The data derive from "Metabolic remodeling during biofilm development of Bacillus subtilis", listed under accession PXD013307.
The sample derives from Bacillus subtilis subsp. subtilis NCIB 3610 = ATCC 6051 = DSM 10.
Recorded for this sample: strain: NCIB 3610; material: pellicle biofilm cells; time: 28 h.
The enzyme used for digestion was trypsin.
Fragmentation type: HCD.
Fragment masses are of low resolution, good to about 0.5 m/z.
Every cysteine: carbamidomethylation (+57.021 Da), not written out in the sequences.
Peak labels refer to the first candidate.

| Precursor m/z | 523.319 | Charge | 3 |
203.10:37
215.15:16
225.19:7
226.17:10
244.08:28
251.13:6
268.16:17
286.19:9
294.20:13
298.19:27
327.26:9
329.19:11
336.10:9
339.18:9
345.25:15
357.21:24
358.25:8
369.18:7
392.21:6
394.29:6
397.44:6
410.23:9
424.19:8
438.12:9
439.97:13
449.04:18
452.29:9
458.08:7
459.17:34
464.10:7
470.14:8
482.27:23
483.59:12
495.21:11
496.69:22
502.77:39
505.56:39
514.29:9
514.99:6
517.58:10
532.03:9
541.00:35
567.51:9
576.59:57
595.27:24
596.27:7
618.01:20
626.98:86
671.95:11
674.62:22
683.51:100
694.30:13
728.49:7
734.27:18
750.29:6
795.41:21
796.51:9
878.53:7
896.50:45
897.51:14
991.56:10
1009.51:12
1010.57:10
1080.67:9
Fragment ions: 345.25: y2 +K(+70.04)K, 482.27: y3 +H, 595.27: y4 +L, 694.30: y5 +V, 795.41: y6 +T, 896.50: y7 +T, 449.04: y7^2+, 1009.51: y8 +I, 505.56: y8^2+, 1080.67: y9 +A, 541.00: y9^2+, 576.59: y10^2+ +A, 626.98: y11^2+ +T, 683.51: y12^2+ +L, 203.10: b2 +TT, 878.53: y7-H2O, 991.56: y8-H2O, 567.51: y10-H2O^2+, 618.01: y11-H2O^2+, 470.14: b5-H2O, 298.19: y4^2+ or b3-H2O, 517.58: parent-H2O^3+, 596.27: y4 isotope, 796.51: y6 isotope, 897.51: y7 isotope
Proposed sequence: TTLTAAITTVLHK(+70.04)K
Certainty: 80%
Runners-up: TTLTAAITTVLHKK(+70.04) [10%]
Positional isomers that this scan does not fully resolve.
Organism: Bacillus subtilis